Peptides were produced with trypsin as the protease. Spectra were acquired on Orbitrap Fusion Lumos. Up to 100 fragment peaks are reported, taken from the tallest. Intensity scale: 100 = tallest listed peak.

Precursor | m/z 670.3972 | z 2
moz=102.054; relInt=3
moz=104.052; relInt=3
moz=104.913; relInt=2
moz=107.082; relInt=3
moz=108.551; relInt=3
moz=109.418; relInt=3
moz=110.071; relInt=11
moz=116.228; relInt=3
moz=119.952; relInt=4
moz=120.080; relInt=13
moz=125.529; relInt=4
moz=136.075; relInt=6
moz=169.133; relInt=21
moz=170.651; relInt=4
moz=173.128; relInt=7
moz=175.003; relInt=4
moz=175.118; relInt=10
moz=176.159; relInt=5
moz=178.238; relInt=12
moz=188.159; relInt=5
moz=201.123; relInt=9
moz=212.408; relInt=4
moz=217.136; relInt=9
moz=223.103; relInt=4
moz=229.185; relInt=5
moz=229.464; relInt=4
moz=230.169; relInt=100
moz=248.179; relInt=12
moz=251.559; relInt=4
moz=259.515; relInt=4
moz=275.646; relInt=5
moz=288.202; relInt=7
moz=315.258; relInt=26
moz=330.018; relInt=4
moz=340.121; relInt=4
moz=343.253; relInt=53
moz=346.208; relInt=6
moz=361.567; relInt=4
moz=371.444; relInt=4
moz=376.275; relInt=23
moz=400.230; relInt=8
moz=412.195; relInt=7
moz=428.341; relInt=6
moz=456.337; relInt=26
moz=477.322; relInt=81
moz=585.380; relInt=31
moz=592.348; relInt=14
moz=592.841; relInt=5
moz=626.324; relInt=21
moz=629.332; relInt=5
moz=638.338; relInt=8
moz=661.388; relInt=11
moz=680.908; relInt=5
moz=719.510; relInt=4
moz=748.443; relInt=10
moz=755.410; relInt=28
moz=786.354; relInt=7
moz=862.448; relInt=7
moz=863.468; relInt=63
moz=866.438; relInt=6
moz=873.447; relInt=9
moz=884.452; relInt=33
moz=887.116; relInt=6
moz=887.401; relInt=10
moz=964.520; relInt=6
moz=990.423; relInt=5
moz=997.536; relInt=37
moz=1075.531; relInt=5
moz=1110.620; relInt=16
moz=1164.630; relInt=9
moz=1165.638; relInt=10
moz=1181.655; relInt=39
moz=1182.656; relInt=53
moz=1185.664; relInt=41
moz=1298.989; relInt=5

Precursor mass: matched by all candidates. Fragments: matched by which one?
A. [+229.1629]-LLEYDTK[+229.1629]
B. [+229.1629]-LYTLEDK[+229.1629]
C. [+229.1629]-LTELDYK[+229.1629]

Candidate A: [+229.1629]-LLEYDTK[+229.1629]. The b and y ions that match come to 12 for A, 4 for B and 4 for C.

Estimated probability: 99%
Marked peaks: 376.275 -> y1, 477.322 -> y2, 592.348 -> y3, 755.410 -> y4, 884.452 -> y5, 997.536 -> y6, 343.253 -> b1, 456.337 -> b2, 585.380 -> b3, 748.443 -> b4, 863.468 -> b5, 964.520 -> b6, 866.438 -> y5-H2O, 315.258 -> a1, 428.341 -> a2, 661.388 -> precursor-H2O(2+), 102.054 -> E immonium, 136.075 -> Y immonium, 230.169 -> intact tag